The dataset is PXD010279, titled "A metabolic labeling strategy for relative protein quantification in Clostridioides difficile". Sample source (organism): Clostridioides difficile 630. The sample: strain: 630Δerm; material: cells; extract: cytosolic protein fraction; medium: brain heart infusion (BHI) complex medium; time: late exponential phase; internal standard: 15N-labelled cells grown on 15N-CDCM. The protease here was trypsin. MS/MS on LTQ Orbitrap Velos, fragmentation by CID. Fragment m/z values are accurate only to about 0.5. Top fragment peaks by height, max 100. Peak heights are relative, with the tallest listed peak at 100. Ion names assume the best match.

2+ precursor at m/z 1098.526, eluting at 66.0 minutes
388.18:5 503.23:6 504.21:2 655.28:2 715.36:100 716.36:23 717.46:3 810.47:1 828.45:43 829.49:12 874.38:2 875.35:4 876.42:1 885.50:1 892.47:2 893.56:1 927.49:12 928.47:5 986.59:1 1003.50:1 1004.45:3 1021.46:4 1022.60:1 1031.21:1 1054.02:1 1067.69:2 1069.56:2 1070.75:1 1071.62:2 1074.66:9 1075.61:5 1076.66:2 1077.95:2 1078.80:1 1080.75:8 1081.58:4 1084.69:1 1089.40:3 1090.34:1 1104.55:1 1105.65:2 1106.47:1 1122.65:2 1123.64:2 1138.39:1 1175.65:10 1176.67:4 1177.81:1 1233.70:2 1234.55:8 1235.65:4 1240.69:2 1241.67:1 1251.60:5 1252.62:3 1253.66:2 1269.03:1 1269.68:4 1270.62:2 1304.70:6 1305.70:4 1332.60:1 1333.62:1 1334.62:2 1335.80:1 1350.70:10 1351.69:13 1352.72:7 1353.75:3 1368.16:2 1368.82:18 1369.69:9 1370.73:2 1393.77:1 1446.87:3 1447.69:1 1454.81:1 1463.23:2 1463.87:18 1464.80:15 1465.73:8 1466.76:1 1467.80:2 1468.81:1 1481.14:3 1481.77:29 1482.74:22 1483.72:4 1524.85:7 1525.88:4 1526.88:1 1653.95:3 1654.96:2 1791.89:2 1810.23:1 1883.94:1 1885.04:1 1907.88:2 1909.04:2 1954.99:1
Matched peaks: y4 388.18, y5 503.23, y5 isotope 504.21, y7 715.36, y7 isotope 716.36, y8 828.45, y8 isotope 829.49, b8-H2O 874.38, b8-NH3 875.35, b8-NH3 isotope 876.42, y9 927.49, y9 isotope 928.47, b9-NH3 1004.45, b9 1021.46, b9 isotope 1022.60, y10 1074.66, y10 isotope 1075.61, b10 1122.65, y11 1175.65, y11 isotope 1176.67, b11-H2O 1251.60, b11 1269.68, b11 isotope 1270.62, y12 1304.70, y12 isotope 1305.70, b12-H2O 1350.70, b12-NH3 1351.69, b12-NH3 isotope 1352.72, b12 1368.82, b12 isotope 1369.69, b13-H2O 1463.87, b13-H2O isotope 1464.80, b13 1481.77, b13 isotope 1482.74, y14 1524.85, y14 isotope 1525.88, y15 1653.95, y15 isotope 1654.96
Candidates, best first:
#1 QLATEEGYETFVIPDDVGGR (prob. 99%)
Calculated mass: 2195.0382 Da
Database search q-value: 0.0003
Protein match: Glucose-6-phosphate isomerase (pgi, Q180C9)
Location: 188-207
Protein's organism: Clostridioides difficile